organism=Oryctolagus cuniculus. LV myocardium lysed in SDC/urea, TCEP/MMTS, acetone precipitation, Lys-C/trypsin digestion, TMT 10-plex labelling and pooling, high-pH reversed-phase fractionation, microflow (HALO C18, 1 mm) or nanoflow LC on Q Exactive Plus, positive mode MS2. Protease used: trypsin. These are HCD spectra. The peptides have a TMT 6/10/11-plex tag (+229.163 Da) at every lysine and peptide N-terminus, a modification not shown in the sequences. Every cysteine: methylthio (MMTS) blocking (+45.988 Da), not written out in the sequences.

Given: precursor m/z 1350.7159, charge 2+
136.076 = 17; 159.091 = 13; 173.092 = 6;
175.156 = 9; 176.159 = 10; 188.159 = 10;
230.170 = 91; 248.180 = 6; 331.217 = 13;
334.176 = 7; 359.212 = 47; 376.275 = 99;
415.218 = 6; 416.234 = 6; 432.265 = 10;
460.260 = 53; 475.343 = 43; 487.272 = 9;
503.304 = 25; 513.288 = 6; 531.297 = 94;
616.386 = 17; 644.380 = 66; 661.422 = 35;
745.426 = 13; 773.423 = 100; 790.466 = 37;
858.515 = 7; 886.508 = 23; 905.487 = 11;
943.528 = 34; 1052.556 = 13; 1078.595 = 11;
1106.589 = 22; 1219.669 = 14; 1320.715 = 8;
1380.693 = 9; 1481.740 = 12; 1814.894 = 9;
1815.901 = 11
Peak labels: 376.275 [y1], 475.343 [y2], 661.422 [y3], 790.466 [y4], 905.487 [y5], 1052.556 [y6], 1380.693 [y9], 1481.740 [y10], 359.212 [b1], 460.260 [b2], 531.297 [b3], 644.380 [b4], 773.423 [b5], 886.508 [b6], 943.528 [b7], 1106.589 [b8], 1219.669 [b9], 1320.715 [b10], 513.288 [b3-H2O], 331.217 [a1], 432.265 [a2], 503.304 [a3], 616.386 [a4], 745.426 [a5], 858.515 [a6], 1078.595 [a8], 173.092 [int. TA], 334.176 [int. LGY], 415.218 [int. TAIE], 136.076 [imm(Y)], 159.091 [imm(W)], 230.170 [whole tag]
Candidate: ETAIELGYLTAEQFDEWVK
Assignment confidence: 99%
Runners-up: none found
PTMs: only the fixed ones | Elemental formula: C119[13C]8H192N24[15N]2O38 | Calculated monoisotopic mass: 2699.4100 Da | Matched intensity: 93% | Bonds covered: 16 of 18 | Order not fixed by the main ion series: A11-Q13